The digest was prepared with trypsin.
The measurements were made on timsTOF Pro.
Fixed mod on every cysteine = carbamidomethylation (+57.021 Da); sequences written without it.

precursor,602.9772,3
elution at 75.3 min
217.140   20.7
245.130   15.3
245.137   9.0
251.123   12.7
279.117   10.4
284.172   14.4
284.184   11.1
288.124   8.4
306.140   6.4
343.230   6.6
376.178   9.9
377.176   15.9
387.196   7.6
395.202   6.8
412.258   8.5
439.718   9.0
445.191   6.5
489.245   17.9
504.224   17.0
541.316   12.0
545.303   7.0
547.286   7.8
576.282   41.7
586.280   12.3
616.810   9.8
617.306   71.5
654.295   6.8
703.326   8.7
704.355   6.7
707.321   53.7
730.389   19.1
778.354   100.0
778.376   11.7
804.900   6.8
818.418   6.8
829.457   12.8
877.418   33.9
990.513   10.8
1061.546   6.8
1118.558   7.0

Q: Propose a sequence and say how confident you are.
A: LSPFMLGALVAMYEHK
Match confidence: almost certain, 99%

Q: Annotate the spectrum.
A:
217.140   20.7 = ?
245.130   15.3 = internal PF
245.137   9.0 = ?
251.123   12.7 = internal FM-28
279.117   10.4 = internal FM
284.172   14.4 = y2
284.184   11.1 = ?
288.124   8.4 = ?
306.140   6.4 = ?
343.230   6.6 = ?
376.178   9.9 = ?
377.176   15.9 = ?
387.196   7.6 = ?
395.202   6.8 = y3-18
412.258   8.5 = ?
439.718   9.0 = ?
445.191   6.5 = ?
489.245   17.9 = ?
504.224   17.0 = ?
541.316   12.0 = ?
545.303   7.0 = ?
547.286   7.8 = ?
576.282   41.7 = b5
586.280   12.3 = ?
616.810   9.8 = ?
617.306   71.5 = ?
654.295   6.8 = ?
703.326   8.7 = ?
704.355   6.7 = ?
707.321   53.7 = y5
730.389   19.1 = ?
778.354   100.0 = y6
778.376   11.7 = ?
804.900   6.8 = ?
818.418   6.8 = ?
829.457   12.8 = ?
877.418   33.9 = y7
990.513   10.8 = y8
1061.546   6.8 = y9
1118.558   7.0 = y10

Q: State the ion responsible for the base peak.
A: The ion y6 accounts for m/z 778.354: the last 6 residues (AMYEHK), charge 1+.

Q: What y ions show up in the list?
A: y2, y5, y6, y7, y8, y9 and y10.

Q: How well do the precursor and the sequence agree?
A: Theory gives m/z 602.9809; the error is then -6.1 ppm.

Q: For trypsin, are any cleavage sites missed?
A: Zero.